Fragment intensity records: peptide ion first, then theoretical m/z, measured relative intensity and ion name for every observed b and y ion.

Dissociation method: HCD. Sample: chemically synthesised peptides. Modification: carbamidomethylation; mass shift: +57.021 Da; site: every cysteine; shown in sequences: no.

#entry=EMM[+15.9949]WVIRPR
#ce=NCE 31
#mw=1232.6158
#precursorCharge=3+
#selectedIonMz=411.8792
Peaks
175.119 (rel. 9)(y1) 214.640 (rel. 3)(y3(2+)) 271.182 (rel. 22)(y4(2+)) 272.172 (rel. 12)(y2) 320.716 (rel. 50)(y5(2+))
413.756 (rel. 100)(y6(2+)) 428.273 (rel. 3)(y3) 487.274 (rel. 42)(y7(2+)) 541.357 (rel. 8)(y4) 552.794 (rel. 5)(y8(2+))
640.425 (rel. 8)(y5) 826.505 (rel. 2)(y6)

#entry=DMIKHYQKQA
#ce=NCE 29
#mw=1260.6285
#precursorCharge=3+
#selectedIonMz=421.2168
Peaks
218.114 (rel. 8)(y2) 247.075 (rel. 22)(b2) 313.160 (rel. 5)(b5(2+)) 319.169 (rel. 9)(y5(2+)) 346.208 (rel. 11)(y3)
360.159 (rel. 2)(b3) 387.698 (rel. 19)(y6(2+)) 394.692 (rel. 1)(b6(2+)) 451.746 (rel. 36)(y7(2+)) 458.721 (rel. 3)(b7(2+))
474.267 (rel. 8)(y4) 508.288 (rel. 100)(y8(2+)) 522.768 (rel. 17)(b8(2+)) 573.808 (rel. 14)(y9(2+)) 586.798 (rel. 6)(b9(2+))
625.313 (rel. 3)(b5) 637.330 (rel. 11)(y5) 774.389 (rel. 17)(y6) 788.376 (rel. 3)(b6) 902.484 (rel. 2)(y7)
916.435 (rel. 4)(b7)

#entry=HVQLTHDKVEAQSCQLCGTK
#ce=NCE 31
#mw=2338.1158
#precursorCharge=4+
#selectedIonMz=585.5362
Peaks
147.113 (rel. 65)(y1) 237.135 (rel. 85)(b2) 248.160 (rel. 20)(y2) 289.652 (rel. 5)(y5(2+)) 305.182 (rel. 50)(y3)
358.696 (rel. 10)(b6(2+)) 365.193 (rel. 15)(b3) 416.209 (rel. 15)(b7(2+)) 420.223 (rel. 20)(b11(3+)) 433.697 (rel. 10)(y7(2+))
462.909 (rel. 20)(b12(3+)) 465.213 (rel. 100)(y4) 478.277 (rel. 20)(b4) 480.257 (rel. 20)(b8(2+)) 491.920 (rel. 20)(b13(3+))
529.791 (rel. 25)(b9(2+)) 545.263 (rel. 20)(b14(3+)) 578.297 (rel. 100)(y5) 594.312 (rel. 40)(b10(2+)) 629.831 (rel. 45)(b11(2+))
693.860 (rel. 35)(b12(2+)) 706.355 (rel. 80)(y6) 716.384 (rel. 10)(b6) 737.376 (rel. 10)(b13(2+)) 817.391 (rel. 10)(b14(2+))
831.411 (rel. 20)(b7) 866.386 (rel. 60)(y7) 881.420 (rel. 5)(b15(2+)) 953.418 (rel. 70)(y8) 1081.476 (rel. 5)(y9)

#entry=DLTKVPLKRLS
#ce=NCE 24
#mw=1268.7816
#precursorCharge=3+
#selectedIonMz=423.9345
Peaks
229.118 (rel. 10)(b2) 327.695 (rel. 1)(b6(2+)) 330.166 (rel. 1)(b3) 357.237 (rel. 6)(y6(2+)) 375.235 (rel. 1)(y3)
406.771 (rel. 5)(y7(2+)) 470.819 (rel. 10)(y8(2+)) 503.330 (rel. 6)(y4) 521.343 (rel. 100)(y9(2+)) 526.335 (rel. 1)(b9(2+))
557.329 (rel. 3)(b5) 577.885 (rel. 2)(y10(2+)) 582.877 (rel. 3)(b10(2+)) 616.414 (rel. 1)(y5) 713.467 (rel. 12)(y6)
812.535 (rel. 3)(y7)

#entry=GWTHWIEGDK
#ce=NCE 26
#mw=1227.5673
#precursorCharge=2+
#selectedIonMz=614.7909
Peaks
147.113 (rel. 29)(y1) 244.108 (rel. 50)(b2) 262.140 (rel. 9)(y2) 319.161 (rel. 42)(y3) 345.156 (rel. 9)(b3)
442.717 (rel. 42)(y7(2+)) 448.204 (rel. 24)(y4) 482.215 (rel. 19)(b4) 493.241 (rel. 100)(y8(2+)) 561.288 (rel. 30)(y5)
586.280 (rel. 12)(y9(2+)) 668.294 (rel. 21)(b5) 747.367 (rel. 60)(y6) 781.378 (rel. 14)(b6) 884.426 (rel. 48)(y7)
910.421 (rel. 19)(b7) 967.442 (rel. 5)(b8) 985.474 (rel. 47)(y8) 1082.469 (rel. 16)(b9)

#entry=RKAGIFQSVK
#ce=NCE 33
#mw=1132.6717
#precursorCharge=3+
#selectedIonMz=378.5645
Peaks
143.105 (rel. 2)(b2(2+)) 147.113 (rel. 100)(y1) 178.624 (rel. 3)(b3(2+)) 207.135 (rel. 5)(b4(2+)) 246.181 (rel. 21)(y2)
263.677 (rel. 4)(b5(2+)) 285.203 (rel. 11)(b2) 304.674 (rel. 5)(y5(2+)) 333.213 (rel. 48)(y3) 337.211 (rel. 5)(b6(2+))
356.240 (rel. 11)(b3) 401.240 (rel. 7)(b7(2+)) 413.262 (rel. 56)(b4) 444.756 (rel. 9)(b8(2+)) 461.272 (rel. 28)(y4)
526.346 (rel. 41)(b5) 608.340 (rel. 64)(y5) 673.414 (rel. 16)(b6) 778.446 (rel. 3)(y7) 888.505 (rel. 6)(b8)